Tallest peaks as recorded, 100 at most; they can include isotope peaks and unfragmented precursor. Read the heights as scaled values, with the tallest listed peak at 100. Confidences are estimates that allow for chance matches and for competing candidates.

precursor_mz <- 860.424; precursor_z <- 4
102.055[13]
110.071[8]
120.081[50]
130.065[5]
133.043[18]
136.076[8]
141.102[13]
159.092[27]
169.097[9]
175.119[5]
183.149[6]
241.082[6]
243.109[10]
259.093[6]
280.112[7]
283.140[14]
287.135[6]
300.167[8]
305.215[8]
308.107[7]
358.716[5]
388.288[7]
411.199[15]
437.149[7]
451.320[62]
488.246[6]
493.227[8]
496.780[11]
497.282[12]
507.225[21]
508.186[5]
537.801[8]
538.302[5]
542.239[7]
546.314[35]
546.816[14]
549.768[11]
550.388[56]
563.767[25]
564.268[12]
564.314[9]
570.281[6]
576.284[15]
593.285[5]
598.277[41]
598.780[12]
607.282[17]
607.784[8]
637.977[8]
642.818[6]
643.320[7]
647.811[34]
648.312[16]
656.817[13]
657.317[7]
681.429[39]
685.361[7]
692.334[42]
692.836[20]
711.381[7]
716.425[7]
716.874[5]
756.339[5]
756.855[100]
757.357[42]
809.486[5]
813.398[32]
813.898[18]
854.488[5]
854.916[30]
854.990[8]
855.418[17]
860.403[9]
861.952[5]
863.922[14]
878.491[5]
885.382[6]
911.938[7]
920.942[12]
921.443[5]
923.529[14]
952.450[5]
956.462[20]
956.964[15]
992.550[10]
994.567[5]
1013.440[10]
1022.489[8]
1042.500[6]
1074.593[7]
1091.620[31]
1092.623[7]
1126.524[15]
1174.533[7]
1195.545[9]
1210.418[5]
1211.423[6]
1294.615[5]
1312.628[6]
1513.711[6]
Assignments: 451.32 y1 +K[TMTpro] | 550.39 y2 +V | 681.43 y3 +M | 809.49 y4 +Q | 923.53 y5 +N | 994.57 y6 +A | 1091.62 y7 +P | 546.31 y7^2+ | 756.34 b3 +[TMTpro]-AY[Phospho]H | 885.38 b4 +E | 1013.44 b5 +Q | 507.23 b5^2+ | 1126.52 b6 +L | 563.77 b6^2+ | 607.28 b7^2+ +S | 1312.63 b8 +V | 656.82 b8^2+ | 692.33 b9^2+ +A | 756.86 b10^2+ +E | 813.40 b11^2+ +I | 863.92 b12^2+ +T | 920.94 b13^2+ +N | 956.46 b14^2+ +A | 1174.53 b17^2+ +C[Carbamidomethyl]FE | 1074.59 y7-17 | 537.80 y7-17^2+ | 1195.55 b7-18 | 598.28 b7-18^2+ | 1294.62 b8-18 | 647.81 b8-18^2+ | 854.92 b12-18^2+ | 911.94 b13-18^2+ | 141.10 PA-28 internal | 169.10 PA internal | 243.11 NQ internal | 280.11 C[Carbamidomethyl]F-28 internal | 283.14 PAN internal | 287.14 TNA internal | 308.11 C[Carbamidomethyl]F internal | 411.20 PANQ internal | 437.15 C[Carbamidomethyl]FE internal | 508.19 AC[Carbamidomethyl]FE internal | 542.24 PANQM internal | 102.06 imm. E | 110.07 imm. H | 120.08 imm. F | 133.04 imm. C(cam) | 136.08 imm. Y | 305.22 intact tag | 538.30 y7-17^2+ isotope | 546.82 y7^2+ isotope | 564.27 b6^2+ isotope | 598.78 b7-18^2+ isotope | 607.78 b7^2+ isotope | 648.31 b8-18^2+ isotope | 657.32 b8^2+ isotope | 692.84 b9^2+ isotope | 757.36 b10^2+ isotope | 813.90 b11^2+ isotope | 855.42 b12-18^2+ isotope | 921.44 b13^2+ isotope | 956.96 b14^2+ isotope | 1092.62 y7 isotope
What it could be:
- [TMTpro]-AY[Phospho]HEQLSVAEITNAC[Carbamidomethyl]FEPANQMVK[TMTpro] | 0.99
Modified residues: a TMTpro tag on the N-terminus, phosphorylation on Y2, carbamidomethylation on C15 and a TMTpro tag on K24 | Theoretical neutral mass: 3437.6646 Da | Explained intensity: 80% | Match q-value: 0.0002 | Residues the ladder does not order: A1-H3, C15-E17

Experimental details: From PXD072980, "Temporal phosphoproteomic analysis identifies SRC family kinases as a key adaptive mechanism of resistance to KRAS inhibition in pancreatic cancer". The sample originates from Homo sapiens. Conditions of this sample: material: pancreatic cancer cells. The enzyme used for digestion was trypsin. Instrument: Orbitrap Exploris 480, HCD.